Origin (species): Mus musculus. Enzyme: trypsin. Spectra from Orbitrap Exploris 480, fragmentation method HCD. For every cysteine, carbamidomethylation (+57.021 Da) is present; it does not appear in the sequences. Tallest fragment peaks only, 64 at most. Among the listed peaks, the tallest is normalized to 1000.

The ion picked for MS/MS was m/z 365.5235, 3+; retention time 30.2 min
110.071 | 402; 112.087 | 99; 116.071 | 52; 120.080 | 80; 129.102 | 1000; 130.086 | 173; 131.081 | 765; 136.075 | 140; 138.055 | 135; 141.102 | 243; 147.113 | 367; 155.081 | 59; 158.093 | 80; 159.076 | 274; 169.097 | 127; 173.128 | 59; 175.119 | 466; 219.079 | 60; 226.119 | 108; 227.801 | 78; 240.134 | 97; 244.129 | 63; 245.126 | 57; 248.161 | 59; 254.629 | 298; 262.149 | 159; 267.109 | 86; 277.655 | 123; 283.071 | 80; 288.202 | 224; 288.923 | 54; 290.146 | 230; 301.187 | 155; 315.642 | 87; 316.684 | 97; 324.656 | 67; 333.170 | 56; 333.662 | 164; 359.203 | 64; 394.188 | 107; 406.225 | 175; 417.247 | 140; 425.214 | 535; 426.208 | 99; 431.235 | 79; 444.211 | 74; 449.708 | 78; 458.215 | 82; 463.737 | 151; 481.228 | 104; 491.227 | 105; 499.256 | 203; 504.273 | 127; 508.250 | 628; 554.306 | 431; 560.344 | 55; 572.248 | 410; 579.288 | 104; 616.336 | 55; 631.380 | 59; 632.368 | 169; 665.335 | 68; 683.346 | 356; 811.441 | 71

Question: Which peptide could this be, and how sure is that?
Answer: PADKEHELR (high)

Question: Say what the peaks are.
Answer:
- y1, 175.119
- y2, 288.202
- y3, 417.247
- y4, 554.306
- y4^2, 277.655
- y5, 683.346
- y6, 811.441
- y6^2, 406.225
- y7^2, 463.737
- y8^2, 499.256
- b2, 169.097
- y1-17, 158.093
- y5-18, 665.335
- y5-18^2, 333.170
- y5-17^2, 333.662
- a2, 141.102
- int(ADKE), 444.211
- imm(H), 110.071
- imm(R-17), 112.087

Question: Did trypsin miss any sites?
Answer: 1 (after K4).

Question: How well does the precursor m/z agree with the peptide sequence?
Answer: Referenced to the computed m/z of 365.5245, the error is -2.7 ppm.

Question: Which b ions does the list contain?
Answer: b2.

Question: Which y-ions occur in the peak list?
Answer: y1, y2, y3, y4, y5, y6, y7 and y8.